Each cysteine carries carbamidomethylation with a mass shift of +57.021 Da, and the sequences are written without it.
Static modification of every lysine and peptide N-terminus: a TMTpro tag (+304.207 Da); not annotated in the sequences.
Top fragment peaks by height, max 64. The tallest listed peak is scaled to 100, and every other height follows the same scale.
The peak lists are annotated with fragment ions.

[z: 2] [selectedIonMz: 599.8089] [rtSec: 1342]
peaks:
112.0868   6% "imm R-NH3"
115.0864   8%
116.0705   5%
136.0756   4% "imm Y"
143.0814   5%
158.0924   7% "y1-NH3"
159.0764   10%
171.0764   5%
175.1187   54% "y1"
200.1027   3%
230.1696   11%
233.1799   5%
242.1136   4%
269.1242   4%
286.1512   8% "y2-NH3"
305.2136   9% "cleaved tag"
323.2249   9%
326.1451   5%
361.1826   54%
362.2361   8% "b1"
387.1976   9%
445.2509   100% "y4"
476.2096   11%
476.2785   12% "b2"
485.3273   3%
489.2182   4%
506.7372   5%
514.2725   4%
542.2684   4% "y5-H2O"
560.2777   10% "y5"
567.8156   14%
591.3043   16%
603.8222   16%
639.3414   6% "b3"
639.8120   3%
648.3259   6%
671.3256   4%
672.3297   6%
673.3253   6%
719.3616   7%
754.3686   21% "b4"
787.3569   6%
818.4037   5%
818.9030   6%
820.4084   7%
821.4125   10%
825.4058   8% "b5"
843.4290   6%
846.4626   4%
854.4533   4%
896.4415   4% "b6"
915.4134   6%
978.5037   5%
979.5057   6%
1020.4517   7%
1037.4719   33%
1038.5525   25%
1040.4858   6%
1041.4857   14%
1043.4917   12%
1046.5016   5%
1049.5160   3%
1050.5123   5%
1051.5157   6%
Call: GNYDAAQR
Certainty: 0.99
Calculated monoisotopic mass: 1197.6063 Da
Backbone bonds with an ion: 7 of 7
Precursor neutral mass: 1197.603 Da

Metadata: organism=Homo sapiens. Digest: trypsin. The spectra come from Orbitrap Exploris 480, and fragmentation was by HCD.